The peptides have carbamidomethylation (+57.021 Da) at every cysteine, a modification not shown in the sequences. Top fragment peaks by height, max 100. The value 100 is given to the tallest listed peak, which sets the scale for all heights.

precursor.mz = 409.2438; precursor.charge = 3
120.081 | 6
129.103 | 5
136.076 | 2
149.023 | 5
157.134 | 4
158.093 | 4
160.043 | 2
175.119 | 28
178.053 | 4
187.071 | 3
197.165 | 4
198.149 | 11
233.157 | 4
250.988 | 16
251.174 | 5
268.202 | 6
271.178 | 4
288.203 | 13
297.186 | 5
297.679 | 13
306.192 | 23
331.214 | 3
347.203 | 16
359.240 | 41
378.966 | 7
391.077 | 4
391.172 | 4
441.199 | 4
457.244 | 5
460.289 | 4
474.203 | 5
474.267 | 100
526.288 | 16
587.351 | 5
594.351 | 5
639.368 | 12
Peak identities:
ion	m/z
y1	175.119
y2	288.203
y3	359.240
y4	474.267
y5	587.351
b2	268.202
b4	526.288
b5	639.368
y1-NH3	158.093
y2-NH3	271.178
y4-NH3	457.244
b2-NH3	251.174
DA internal	187.071
Suggested sequence: (+26)-LKEELIDAIR - 85%
Mods: an acetaldehyde adduct on the N-terminus
Calculated monoisotopic mass: 1224.7078 Da
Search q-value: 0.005
Taxon: Homo sapiens
Precursor neutral mass: 1224.710 Da
Order taken from the database: L1-K2

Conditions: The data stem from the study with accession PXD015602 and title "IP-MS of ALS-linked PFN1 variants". Sample source (organism): Homo sapiens. Sample details: extract: immunoprecipitation of PFN1; genotype: wild-type PFN1. The peptides result from digestion with trypsin. The peptide ions were fragmented by HCD; the mass spectrometer was Q Exactive.